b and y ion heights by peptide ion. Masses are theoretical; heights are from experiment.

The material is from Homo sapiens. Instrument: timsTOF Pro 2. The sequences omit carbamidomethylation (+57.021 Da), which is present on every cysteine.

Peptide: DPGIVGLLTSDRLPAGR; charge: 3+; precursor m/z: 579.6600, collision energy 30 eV
400.2303:30 y4
482.2609:48 b5
543.3067:80 y10++
628.3595:47 y12++
677.8937:100 y13++
734.4357:23 y14++
762.9465:48 y15++

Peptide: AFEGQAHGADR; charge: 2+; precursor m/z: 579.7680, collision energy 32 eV
219.1128:31 b2
348.1554:26 b3
361.1830:39 y3
418.2045:100 y4
555.2634:45 y5
626.3005:47 y6
754.3591:26 y7
811.3806:78 y8
869.3900:17 b9
940.4232:54 y9
984.4170:13 b10
1087.4916:26 y10

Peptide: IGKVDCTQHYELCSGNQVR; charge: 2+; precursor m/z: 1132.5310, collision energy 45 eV
513.3031:30 b5
820.3730:27 y7
902.4400:100 b8
933.4571:13 y8
1062.4996:30 y9
1331.6049:13 b11
1362.6219:13 y11

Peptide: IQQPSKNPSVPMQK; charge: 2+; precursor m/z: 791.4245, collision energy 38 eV
370.2085:17 b3
406.2119:15 y3
503.2646:100 y4
554.2933:4 b5
602.3331:4 y5
786.4178:11 y7
796.4312:13 b7
900.4608:17 y8
1028.5558:21 y9
1079.5844:10 b10
1115.5878:9 y10
1176.6372:4 b11
1212.6405:27 y11
1307.6776:19 b12
1340.6991:32 y12
1435.7362:17 b13

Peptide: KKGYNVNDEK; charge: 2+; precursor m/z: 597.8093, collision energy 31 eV
276.1554:100 y2
391.1823:67 y3
477.2820:73 b4
505.2253:72 y4
591.3250:28 b5
604.2937:57 y5
690.3933:58 b6
718.3366:32 y6
919.4632:56 b8
938.4214:25 y8
1048.5059:14 b9
1066.5164:62 y9

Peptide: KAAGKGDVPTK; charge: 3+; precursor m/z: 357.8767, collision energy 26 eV
248.1605:100 y2
314.6743:100 b7++
328.1979:37 b4
345.2133:97 y3
372.7162:58 y7++
401.2269:19 y8++
444.2816:44 y4
559.3086:24 y5
616.3301:41 y6
628.3413:88 b7

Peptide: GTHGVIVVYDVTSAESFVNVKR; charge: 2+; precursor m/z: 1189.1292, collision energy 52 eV
452.2252:100 b5
565.3093:48 b6
615.3937:64 y5
664.3777:62 b7
763.4461:49 b8
849.4941:15 y7
1041.5364:14 b10
1049.5739:26 y9
1136.6058:11 y10
1140.6047:59 b11
1241.6525:48 b12
1615.7963:13 b16

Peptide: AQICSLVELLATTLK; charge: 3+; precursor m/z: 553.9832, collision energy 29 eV
200.1030:31 b2
260.1969:62 y2
361.2445:42 y3
462.2922:15 y4
533.3293:100 y5
560.2497:81 b5
594.3659:14 y11++
646.4134:35 y6
759.4975:39 y7
772.4022:43 b7
888.5400:49 y8
901.4448:14 b8

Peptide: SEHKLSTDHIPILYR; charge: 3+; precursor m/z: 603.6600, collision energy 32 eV
331.2052:21 y5++
354.1408:12 b3
451.2664:16 y3
482.2358:29 b4
518.2463:15 b9++
564.3504:20 y4
574.7884:19 b10++
595.3198:19 b5
607.8300:13 y10++
661.4032:100 y5
682.3519:19 b6
728.4196:10 y12++
774.4872:13 y6
898.4265:4 b8
1035.4854:10 b9
1214.6528:17 y10

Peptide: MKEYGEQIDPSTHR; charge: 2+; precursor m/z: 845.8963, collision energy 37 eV
500.2576:14 y4
597.3104:62 y5
712.3373:35 y6
979.4553:100 b8
1094.4823:32 b9
1139.5439:67 y10

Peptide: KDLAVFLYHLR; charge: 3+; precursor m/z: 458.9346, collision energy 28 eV
337.6972:100 b6++
425.2619:57 y3
588.3253:70 y4
701.4093:28 y5
848.4777:26 y6
1018.5833:24 y8

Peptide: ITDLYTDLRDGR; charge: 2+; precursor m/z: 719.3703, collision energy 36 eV
232.1404:24 y2
330.1660:26 b3
347.1674:48 y3
443.2500:100 b4
606.3134:10 b5
616.3525:10 y5
731.3795:39 y6
822.3880:33 b7
832.4272:59 y7
995.4905:36 y8
1091.5731:57 b9
1206.6001:61 b10

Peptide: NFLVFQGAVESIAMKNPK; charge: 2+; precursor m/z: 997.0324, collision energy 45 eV
244.1656:23 y2
262.1186:67 b2
358.2085:33 y3
375.2027:100 b3
474.2711:49 b4
486.3035:53 y4
617.3439:27 y5
621.3395:11 b5
688.3810:50 y6
749.3981:36 b6
801.4651:43 y7
806.4196:11 b7
888.4971:11 y8
1017.5397:12 y9
1116.6082:33 y10
1187.6453:30 y11
1192.5997:10 b11
1244.6667:39 y12
1372.7253:49 y13
1376.7208:12 b13
1519.7937:58 y14
1635.8563:44 b15

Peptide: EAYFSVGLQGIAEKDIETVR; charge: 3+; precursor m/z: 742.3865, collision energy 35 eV
364.1503:57 b3
430.7455:47 y7++
504.2776:14 y4
511.2187:21 b4
530.7853:31 y9++
587.3273:55 y10++
598.2507:16 b5
615.8381:68 y11++
617.3617:33 y5
679.8674:28 y12++
697.3192:15 b6
732.3887:28 y6
736.4094:39 y13++
764.9201:47 y14++
814.4543:29 y15++
857.9703:100 y16++
860.4836:7 y7
931.5045:39 y17++
989.5262:24 y8
1013.0362:43 y18++
1048.5548:40 y19++
1060.5634:7 y9
1173.6473:39 y10
1230.6688:24 y11
1358.7274:33 y12